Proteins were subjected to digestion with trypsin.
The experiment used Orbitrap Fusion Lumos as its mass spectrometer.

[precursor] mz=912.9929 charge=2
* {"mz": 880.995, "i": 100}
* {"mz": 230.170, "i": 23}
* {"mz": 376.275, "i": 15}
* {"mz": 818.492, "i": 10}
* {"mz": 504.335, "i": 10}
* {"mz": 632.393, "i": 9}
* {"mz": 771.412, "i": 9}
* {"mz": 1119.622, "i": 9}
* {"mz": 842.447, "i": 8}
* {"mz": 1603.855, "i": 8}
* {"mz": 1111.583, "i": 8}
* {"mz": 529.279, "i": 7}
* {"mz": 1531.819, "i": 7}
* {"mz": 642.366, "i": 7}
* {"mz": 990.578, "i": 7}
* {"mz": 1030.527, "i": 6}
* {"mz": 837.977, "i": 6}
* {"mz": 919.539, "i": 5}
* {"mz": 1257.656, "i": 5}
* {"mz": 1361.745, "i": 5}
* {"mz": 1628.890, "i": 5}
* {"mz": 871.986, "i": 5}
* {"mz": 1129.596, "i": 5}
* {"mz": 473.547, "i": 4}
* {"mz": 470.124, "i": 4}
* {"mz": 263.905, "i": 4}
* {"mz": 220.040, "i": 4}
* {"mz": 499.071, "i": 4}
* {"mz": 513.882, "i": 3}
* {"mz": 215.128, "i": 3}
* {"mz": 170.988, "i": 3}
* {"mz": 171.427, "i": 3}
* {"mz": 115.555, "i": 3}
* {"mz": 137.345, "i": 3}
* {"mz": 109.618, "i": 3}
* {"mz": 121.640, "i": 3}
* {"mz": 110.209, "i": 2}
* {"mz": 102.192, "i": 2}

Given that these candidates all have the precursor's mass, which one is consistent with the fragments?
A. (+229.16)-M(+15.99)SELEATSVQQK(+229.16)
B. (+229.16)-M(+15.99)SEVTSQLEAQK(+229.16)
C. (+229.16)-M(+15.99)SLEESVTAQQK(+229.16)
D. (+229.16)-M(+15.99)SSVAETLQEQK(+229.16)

The answer is A. Matched ions (b and y): 8 for A, 3 for B, 6 for C and 3 for D.

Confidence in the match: 0.99
Matched peaks: 881.00 is prec-64(2+), 230.17 is whole tag, 376.28 is y1, 818.49 is y5, 504.34 is y2, 632.39 is y3, 771.41 is b5-64, 1119.62 is y8, 842.45 is b6-64, 529.28 is b3-64, 642.37 is b4-64, 990.58 is y7, 1030.53 is b8-64, 919.54 is y6, 1257.66 is b10-64, 1361.75 is y10, 1129.60 is b9-64